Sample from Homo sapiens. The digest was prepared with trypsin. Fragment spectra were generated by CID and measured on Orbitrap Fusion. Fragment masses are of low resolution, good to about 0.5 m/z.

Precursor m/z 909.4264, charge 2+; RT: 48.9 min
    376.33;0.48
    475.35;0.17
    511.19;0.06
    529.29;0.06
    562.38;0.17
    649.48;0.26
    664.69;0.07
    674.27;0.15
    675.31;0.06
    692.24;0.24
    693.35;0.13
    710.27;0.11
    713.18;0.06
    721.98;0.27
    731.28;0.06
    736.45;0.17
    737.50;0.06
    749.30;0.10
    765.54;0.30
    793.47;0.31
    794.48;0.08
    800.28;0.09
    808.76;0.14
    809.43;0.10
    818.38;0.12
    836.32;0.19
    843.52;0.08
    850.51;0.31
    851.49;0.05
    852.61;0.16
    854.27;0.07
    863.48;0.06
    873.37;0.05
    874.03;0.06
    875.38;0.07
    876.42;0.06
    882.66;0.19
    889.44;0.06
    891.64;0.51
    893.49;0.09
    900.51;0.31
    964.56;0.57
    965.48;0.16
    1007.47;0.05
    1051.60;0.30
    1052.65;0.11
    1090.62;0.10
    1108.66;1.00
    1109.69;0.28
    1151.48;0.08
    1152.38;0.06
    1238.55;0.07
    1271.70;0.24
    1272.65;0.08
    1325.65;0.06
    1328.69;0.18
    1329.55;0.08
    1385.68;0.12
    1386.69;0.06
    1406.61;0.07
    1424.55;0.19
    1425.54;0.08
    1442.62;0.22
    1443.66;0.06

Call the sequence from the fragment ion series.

Charge 2+ and m/z 909.4264 put the neutral mass of the precursor at 1816.838 Da.

y series, read from the C-terminus, starting from water plus a proton (19.018):
y1 376.33: +357.31 = K(+229.16)
y2 475.35: +99.02 = V
y3 562.38: +87.03 = S
y4 649.48: +87.10 = S
y5 736.45: +86.97 = S
y6 793.47: +57.02 = G
y7 850.51: +57.04 = G
y? 964.56: +114.05 = possibly N, or G + G
y? 1051.60: +87.04 = S
y? 1108.66: +57.06 = G
y? 1271.70: +163.04 = Y
y? 1328.69: +56.99 = G
y? 1385.68: +56.99 = G
Step from the final y ion to the whole peptide (MH+): 432.17 = residues left unassigned

We read the b series from the N-terminus, starting from a proton (1.007):
b? 710.27: +709.26 = residues left unassigned
b? 854.27: +144.00 = a gap that fits G + S (order open)
b? 1442.62: +588.35 = residues left unassigned
Gap from the last b ion to MH+ - H2O: 357.21 = K(+229.16)

Reading, N- to C-terminus: <432.17>GGYGS<114.05>GGSSSVK[+229.1629] (unresolved stretches are given as masses).

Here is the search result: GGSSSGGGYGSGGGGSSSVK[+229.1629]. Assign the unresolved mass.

GGSSSG accounts for the 432.17 gap (calc. 432.160).
GG accounts for the 114.05 gap (calc. 114.043).
Whole peptide: calculated 1816.839 Da, measured 1816.838.

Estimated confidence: firm
Marked peaks:
376.33 → y1
475.35 → y2
529.29 → b8-H2O
562.38 → y3
649.48 → y4
692.24 → b9-H2O
693.35 → b9-H2O M+1
710.27 → b9
721.98 → y15++
736.45 → y5
737.50 → y5 M+1
749.30 → b10-H2O
765.54 → y16++
793.47 → y6
794.48 → y6 M+1
836.32 → b11-H2O
843.52 → y18-H2O++
850.51 → y7
851.49 → y7 M+1
852.61 → y18++
854.27 → b11
889.44 → y8-H2O
900.51 → precursor-H2O++
964.56 → y9
965.48 → y9 M+1
1007.47 → b14-H2O
1051.60 → y10
1052.65 → y10 M+1
1090.62 → y11-H2O
1108.66 → y11
1109.69 → y11 M+1
1151.48 → b16-H2O
1152.38 → b16-H2O M+1
1238.55 → b17-H2O
1271.70 → y12
1272.65 → y12 M+1
1325.65 → b18-H2O
1328.69 → y13
1329.55 → y13 M+1
1385.68 → y14
1386.69 → y14 M+1
1424.55 → b19-H2O
1425.54 → b19-H2O M+1
1442.62 → b19
1443.66 → b19 M+1